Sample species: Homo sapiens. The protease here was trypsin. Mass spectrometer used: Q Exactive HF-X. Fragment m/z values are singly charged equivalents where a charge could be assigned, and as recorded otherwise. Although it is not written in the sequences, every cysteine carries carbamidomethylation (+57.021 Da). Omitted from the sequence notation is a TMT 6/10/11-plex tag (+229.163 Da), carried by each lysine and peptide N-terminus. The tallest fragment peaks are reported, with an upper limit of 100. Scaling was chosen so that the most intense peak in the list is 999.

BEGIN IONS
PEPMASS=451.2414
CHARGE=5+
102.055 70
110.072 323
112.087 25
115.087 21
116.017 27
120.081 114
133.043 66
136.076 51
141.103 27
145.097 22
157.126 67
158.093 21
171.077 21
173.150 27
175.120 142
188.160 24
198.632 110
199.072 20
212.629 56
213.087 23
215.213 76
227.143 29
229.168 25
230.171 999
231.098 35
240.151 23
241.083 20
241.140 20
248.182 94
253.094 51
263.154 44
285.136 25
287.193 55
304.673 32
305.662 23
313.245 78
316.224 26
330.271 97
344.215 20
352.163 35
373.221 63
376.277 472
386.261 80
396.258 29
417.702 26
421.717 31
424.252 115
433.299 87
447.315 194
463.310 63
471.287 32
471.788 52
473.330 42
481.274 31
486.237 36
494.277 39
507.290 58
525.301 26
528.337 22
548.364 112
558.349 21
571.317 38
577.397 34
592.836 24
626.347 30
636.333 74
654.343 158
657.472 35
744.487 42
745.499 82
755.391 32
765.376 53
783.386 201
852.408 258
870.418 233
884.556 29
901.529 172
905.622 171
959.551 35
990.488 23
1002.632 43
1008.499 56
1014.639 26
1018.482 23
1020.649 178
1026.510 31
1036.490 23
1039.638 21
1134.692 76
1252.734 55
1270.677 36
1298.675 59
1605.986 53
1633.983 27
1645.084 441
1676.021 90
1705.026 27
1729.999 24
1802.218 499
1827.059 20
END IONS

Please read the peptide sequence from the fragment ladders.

The precursor at m/z 451.2414 with charge 5+ has a neutral mass of 2251.171 Da.

y fragments, read from the C-terminus, starting with one water and one proton (19.018):
y1 376.277: +357.259 = K(+229.16)
y2 447.315: +71.038 = A
y3 548.364: +101.049 = T
y4 905.622: +357.258 = K(+229.16)
y5 1020.649: +115.027 = D
y6 1134.692: +114.043 = N
Whole peptide (MH+) minus the last y ion: 1117.49 = a gap that this step does not resolve

Series: b; read from: N-terminus; start: a proton (1.007):
b1 287.193: +286.186 = G with the terminal +229.16
b2 424.252: +137.059 = H
b3 525.301: +101.049 = T
b4 654.343: +129.042 = E
b5 783.386: +129.043 = E
b6 870.418: +87.032 = S

Across the two ladders, b 870.418 to the complement of y 1134.692: 248.08 = a gap (could be M(+15.99) + T, in either order)

Together the steps give GHTEES[gap 248.08]NDKTAK, with each open stretch written as its mass.

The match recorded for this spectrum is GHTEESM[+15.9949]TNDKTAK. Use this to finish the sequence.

248.08 = M[+15.9949]T (calculated 248.083)
Calculated mass 2251.172 Da; observed 2251.171 Da.

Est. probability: 0.99
Identified fragments:
376.277	y1
447.315	y2
548.364	y3
905.622	y4
1020.649	y5
1134.692	y6
287.193	b1
424.252	b2
212.629	b2^2
525.301	b3
263.154	b3^2
654.343	b4
783.386	b5
870.418	b6
1002.632	y5-H2O
507.290	b3-H2O
636.333	b4-H2O
765.376	b5-H2O
852.408	b6-H2O
396.258	a2
626.347	a4
755.391	a5
102.055	immonium E
110.072	immonium H
230.171	tag ion